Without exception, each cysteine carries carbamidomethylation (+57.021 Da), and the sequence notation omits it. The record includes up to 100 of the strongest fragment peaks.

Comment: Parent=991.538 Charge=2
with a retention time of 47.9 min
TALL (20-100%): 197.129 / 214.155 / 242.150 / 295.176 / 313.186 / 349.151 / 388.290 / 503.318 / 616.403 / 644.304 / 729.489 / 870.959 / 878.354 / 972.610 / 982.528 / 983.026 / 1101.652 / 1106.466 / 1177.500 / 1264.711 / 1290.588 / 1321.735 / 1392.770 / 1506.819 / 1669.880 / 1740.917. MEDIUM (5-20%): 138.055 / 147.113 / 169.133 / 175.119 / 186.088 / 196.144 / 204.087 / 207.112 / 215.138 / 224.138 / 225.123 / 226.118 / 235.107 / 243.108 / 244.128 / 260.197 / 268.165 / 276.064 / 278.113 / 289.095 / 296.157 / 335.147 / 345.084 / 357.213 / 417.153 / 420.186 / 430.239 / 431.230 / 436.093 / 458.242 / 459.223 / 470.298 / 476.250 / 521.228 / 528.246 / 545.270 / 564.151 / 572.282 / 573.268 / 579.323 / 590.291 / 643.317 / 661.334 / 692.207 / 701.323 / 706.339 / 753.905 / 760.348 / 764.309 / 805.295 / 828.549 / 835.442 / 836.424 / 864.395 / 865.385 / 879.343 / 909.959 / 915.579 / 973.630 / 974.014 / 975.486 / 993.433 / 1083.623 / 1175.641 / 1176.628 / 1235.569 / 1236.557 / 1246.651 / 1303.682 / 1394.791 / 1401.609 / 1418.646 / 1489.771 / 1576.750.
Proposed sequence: QIAYNAGYEGSVIIDKLK (confidence 99%)
Formula: C90H144N22O28
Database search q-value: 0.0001
Observed mass: 1981.061 Da
Order not fixed by the main ion series: Q1-I2
Identified fragments:
m/z 147.113: y1
m/z 186.088: internal NA
m/z 207.112: internal AY-28
m/z 214.155: a2
m/z 224.138: b2-18
m/z 225.123: b2-17
m/z 235.107: internal AY
m/z 242.150: b2
m/z 243.108: internal NAG
m/z 244.128: internal DK
m/z 260.197: y2
m/z 278.113: internal YN
m/z 295.176: b3-18
m/z 296.157: b3-17
m/z 313.186: b3
m/z 349.151: internal AYN
m/z 357.213: internal IDK
m/z 388.290: y3
m/z 420.186: internal AYNA
m/z 458.242: b4-18
m/z 459.223: b4-17
m/z 470.298: internal IIDK
m/z 476.250: b4
m/z 503.318: y4
m/z 572.282: b5-18
m/z 573.268: b5-17
m/z 590.291: b5
m/z 616.403: y5
m/z 643.317: b6-18
m/z 644.304: b6-17
m/z 661.334: b6
m/z 701.323: b7-17
m/z 729.489: y6
m/z 753.905: y14^2+
m/z 828.549: y7
m/z 835.442: y15^2+
m/z 864.395: b8-17
m/z 870.959: y16^2+
m/z 909.959: b17-17^2+
m/z 915.579: y8
m/z 972.610: y9
m/z 982.528: precursor-18^2+
m/z 983.026: precursor-17^2+
m/z 993.433: b9-17
m/z 1101.652: y10
m/z 1235.569: b12-18
m/z 1236.557: b12-17
m/z 1264.711: y11
m/z 1321.735: y12
m/z 1392.770: y13
m/z 1506.819: y14
m/z 1576.750: b15-18
m/z 1669.880: y15
m/z 1740.917: y16

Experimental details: The sample was digested using trypsin.